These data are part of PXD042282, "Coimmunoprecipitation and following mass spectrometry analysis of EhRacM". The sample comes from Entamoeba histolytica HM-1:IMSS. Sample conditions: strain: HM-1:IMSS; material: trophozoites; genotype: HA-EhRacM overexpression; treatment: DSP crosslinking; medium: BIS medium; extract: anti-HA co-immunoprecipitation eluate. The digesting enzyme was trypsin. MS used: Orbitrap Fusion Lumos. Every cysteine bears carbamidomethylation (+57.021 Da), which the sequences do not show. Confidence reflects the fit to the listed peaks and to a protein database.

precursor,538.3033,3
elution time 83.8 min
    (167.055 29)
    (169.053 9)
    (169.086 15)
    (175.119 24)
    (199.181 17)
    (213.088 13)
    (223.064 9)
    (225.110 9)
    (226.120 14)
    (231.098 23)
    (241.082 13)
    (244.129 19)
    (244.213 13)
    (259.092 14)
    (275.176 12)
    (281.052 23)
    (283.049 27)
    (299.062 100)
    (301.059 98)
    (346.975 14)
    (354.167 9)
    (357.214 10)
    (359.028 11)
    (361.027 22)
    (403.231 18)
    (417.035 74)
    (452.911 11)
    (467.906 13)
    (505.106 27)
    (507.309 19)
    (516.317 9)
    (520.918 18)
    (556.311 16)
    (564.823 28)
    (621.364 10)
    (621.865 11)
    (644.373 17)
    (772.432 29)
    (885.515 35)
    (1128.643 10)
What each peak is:
* 175.119 = y1 +R
* 403.231 = y3 +LD
* 516.317 = y4 +L
* 644.373 = y5 +Q
* 772.432 = y6 +Q
* 885.515 = y7 +L
* 507.309 = y8²⁺ +K
* 1128.643 = y9 +D
* 564.823 = y9²⁺
* 621.364 = y10²⁺ +I
* 259.092 = b2 +EE
* 556.311 = y9-NH3²⁺
* 241.082 = b2-H2O
* 354.167 = b3-H2O
* 231.098 = a2
* 357.214 = IDK internal
* 621.865 = y10²⁺ M+1
Proposed peptide: EELIDKLQQLLDR
Confidence: firm
Formula: C70H121N19O24
Calculated monoisotopic mass: 1611.8832 Da
Matched intensity: 33%
Backbone bonds with an ion: 10 of 12
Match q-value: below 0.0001
Protein: Ras guanine nucleotide exchange factor, putative (EHI_148500, C4LT20)
Organism: Entamoeba histolytica
Neutral mass: 1611.888 Da
Residues whose order the peaks leave open: L11-D12